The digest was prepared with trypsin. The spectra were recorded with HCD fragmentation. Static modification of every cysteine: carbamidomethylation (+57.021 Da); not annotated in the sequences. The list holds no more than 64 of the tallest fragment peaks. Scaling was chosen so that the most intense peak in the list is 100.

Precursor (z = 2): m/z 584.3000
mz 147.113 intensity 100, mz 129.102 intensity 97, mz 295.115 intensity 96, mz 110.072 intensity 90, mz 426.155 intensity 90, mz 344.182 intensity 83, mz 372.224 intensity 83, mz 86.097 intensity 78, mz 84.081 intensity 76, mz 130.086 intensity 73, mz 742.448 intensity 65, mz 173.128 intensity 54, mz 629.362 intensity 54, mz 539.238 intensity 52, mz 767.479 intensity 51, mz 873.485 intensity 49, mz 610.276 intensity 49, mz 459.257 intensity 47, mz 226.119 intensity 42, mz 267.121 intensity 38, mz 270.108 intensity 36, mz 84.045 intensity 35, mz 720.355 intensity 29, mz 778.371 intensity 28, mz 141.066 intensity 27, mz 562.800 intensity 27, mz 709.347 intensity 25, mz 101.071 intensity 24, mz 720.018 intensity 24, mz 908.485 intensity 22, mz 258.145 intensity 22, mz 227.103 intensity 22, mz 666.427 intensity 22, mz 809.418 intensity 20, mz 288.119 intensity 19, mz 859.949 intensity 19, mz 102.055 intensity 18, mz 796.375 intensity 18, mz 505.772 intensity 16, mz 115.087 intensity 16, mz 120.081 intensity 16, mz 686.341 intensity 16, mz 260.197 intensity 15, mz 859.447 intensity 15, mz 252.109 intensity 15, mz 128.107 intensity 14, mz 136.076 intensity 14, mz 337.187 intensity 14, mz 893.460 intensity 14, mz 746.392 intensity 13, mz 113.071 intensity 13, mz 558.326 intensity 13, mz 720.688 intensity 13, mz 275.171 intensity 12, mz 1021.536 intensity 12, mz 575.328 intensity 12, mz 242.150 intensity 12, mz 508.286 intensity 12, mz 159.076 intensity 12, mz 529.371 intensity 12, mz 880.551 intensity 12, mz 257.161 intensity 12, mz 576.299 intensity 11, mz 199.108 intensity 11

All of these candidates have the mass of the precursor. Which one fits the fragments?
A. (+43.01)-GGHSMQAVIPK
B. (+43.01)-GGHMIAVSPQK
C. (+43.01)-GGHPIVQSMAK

B
Compare the matched b and y ions: 4 for A, 15 for B and 4 for C.

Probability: 99%
Peak identities: [(147.113, "y1+"), (275.171, "y2+"), (372.224, "y3+"), (459.257, "y4+"), (558.326, "y5+"), (629.362, "y6+"), (742.448, "y7+"), (873.485, "y8+"), (505.772, "y9++"), (295.115, "b3+"), (426.155, "b4+"), (539.238, "b5+"), (610.276, "b6+"), (709.347, "b7+"), (796.375, "b8+"), (129.102, "y1-H2O+"), (130.086, "y1-NH3+"), (257.161, "y2-H2O+"), (258.145, "y2-NH3+"), (778.371, "b8-H2O+"), (267.121, "a3+"), (226.119, "internal-PQ"), (84.045, "imm. Q-NH3"), (84.081, "imm. K-NH3"), (86.097, "imm. L/I"), (101.071, "imm. Q"), (110.072, "imm. H")]